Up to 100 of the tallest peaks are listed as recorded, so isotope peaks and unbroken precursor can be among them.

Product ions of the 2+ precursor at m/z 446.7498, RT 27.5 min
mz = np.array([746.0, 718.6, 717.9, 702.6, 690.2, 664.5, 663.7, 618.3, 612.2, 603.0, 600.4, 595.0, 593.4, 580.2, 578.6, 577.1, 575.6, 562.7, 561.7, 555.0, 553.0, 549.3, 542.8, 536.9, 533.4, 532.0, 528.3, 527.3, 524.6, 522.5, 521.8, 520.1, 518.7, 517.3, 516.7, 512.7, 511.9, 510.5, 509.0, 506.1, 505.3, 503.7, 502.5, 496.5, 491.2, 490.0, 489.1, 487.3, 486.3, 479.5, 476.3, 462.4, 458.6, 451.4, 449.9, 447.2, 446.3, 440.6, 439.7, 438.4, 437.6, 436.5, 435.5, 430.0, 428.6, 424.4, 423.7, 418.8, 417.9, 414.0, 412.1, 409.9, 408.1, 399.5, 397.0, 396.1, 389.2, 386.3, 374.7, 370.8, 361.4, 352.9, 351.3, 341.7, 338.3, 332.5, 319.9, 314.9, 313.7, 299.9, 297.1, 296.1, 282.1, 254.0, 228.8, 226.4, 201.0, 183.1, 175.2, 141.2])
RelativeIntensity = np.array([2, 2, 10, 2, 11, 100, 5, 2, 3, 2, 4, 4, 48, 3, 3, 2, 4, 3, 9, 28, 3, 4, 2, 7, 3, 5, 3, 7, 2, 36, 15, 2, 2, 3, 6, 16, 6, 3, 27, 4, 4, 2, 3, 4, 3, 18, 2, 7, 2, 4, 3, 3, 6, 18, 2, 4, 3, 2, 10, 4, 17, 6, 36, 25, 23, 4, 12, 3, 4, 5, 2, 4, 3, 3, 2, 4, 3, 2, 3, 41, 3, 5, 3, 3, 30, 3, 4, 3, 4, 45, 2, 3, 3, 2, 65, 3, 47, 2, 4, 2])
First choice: DLAAAIYR (0.99)
Molecular formula: C40H65N11O12; Precursor error: +4.1 ppm; Share of listed intensity explained: 51%; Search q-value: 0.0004; Protein: Arginine--tRNA ligase (argS, A0A2T5IM40)
Assignments:
664.5 → y6+
228.8 → b2+
593.4 → y5+
201.0 → a2+
299.9 → b3+
370.8 → b4+
522.5 → y4+
338.3 → y2+
555.0 → b6+
451.4 → y3+
437.6 → precursor-H2O++
690.2 → a7+
282.1 → b3-H2O+

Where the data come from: Sampled organism(s): Trichococcus patagoniensis. Recorded for this sample: strain: DSM 18806T; material: cells; treatment: growth at 30 °C; extract: French press lysate, in-gel tryptic digest; fraction: gel slice b. Proteins were cut into peptides with trypsin. MS instrument: LTQ Orbitrap | fragmentation: CID. Fragment tolerance: 0.5 m/z.